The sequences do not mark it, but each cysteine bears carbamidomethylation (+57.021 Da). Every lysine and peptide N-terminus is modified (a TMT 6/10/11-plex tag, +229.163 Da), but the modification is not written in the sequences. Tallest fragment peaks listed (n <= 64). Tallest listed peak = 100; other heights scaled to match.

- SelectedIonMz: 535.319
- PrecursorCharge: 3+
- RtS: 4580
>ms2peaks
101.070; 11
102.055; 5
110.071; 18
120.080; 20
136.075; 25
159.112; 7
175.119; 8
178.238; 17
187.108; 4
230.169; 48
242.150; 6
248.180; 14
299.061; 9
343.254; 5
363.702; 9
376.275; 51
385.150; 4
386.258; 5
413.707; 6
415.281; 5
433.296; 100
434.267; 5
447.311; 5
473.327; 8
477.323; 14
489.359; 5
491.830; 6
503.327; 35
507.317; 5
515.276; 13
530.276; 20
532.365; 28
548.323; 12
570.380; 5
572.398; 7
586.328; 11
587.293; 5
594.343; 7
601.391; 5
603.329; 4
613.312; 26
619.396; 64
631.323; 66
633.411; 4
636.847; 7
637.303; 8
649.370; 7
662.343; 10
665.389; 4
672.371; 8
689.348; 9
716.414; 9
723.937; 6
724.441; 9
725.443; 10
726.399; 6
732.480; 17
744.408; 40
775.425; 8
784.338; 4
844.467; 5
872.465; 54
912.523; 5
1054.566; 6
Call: NGETLQISVGK 0.99
Molecular formula: C64[13C]8H124N16[15N]2O22; Backbone bonds with an ion: 8 of 10; Protein: Thioredoxin domain-containing protein (TMX4, A0ABI7XD23); Protein positions: 79-89; Residues whose order the peaks leave open: N1-E3
Fragment matches:
101.070: immonium Q
102.055: immonium E
159.112: int(SV-CO)
187.108: int(SV)
230.169: whole tag
242.150: int(LQ)
376.275: y1
433.296: y2
530.276: b3
532.365: y3
601.391: y4-H2O
603.329: a4
613.312: b4-H2O
619.396: y4
631.323: b4
716.414: a5
726.399: b5-H2O
732.480: y5
744.408: b5
844.467: a6
872.465: b6
1054.566: b8-H2O

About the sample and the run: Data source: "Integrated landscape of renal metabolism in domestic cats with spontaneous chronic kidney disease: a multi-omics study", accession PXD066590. The specimen is from Felis catus. Sample conditions: material: kidney cortex. Digest: trypsin. Instrument = Orbitrap Fusion Lumos.